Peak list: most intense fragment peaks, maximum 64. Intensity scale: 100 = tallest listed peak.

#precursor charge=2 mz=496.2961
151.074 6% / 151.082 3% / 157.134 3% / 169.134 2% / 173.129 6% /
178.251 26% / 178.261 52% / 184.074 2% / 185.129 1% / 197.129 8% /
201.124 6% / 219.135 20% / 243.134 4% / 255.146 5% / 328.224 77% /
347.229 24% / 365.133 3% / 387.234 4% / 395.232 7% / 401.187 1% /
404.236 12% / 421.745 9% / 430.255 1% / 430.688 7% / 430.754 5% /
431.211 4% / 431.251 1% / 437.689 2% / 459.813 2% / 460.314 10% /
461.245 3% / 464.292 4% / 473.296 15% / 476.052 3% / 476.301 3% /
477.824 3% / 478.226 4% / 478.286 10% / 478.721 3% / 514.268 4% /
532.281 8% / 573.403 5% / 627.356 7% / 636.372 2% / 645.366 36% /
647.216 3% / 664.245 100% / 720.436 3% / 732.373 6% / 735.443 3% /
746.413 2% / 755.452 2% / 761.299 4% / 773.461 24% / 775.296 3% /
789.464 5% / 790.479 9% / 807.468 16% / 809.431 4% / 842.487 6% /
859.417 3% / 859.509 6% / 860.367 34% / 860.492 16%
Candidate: ALSM(ox)IIKSL, probability 75%; alternatively ALSM(ox)LIKSI, probability 20%
Mass alone cannot separate the I and L versions.
Precursor neutral mass: 990.578 Da
Assigned peaks for the first candidate: {"a2": 157.13, "b2": 185.13, "y2-H2O": 201.12, "y2": 219.14, "y3": 347.23, "b7++": 387.23, "y7-H2O++": 395.23, "b4-H2O": 401.19, "y7++": 404.24, "b8-H2O++": 421.75, "b8++": 430.75, "y4": 460.31, "int(LSM(ox)I)": 461.25, "b5-H2O": 514.27, "b5": 532.28, "y5": 573.40, "b6-H2O": 627.36, "b6": 645.37, "y6": 720.44, "b7-H2O": 755.45, "b7": 773.46, "y7": 807.47, "b8-H2O": 842.49, "b8": 860.49}

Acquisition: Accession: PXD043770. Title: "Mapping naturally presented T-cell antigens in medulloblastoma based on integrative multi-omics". The sample was obtained from Homo sapiens. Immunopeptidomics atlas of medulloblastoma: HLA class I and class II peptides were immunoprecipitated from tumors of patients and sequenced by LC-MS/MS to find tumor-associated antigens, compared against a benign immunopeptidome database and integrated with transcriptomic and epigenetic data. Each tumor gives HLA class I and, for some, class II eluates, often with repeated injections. Recorded for this sample: material: brain tumor tissue; clinical group: medulloblastoma; extract: HLA class I immunoprecipitation (W6/32). Sample preparation did not include digestion with a protease. Recorded with CID fragmentation (instrument: Orbitrap Fusion Lumos).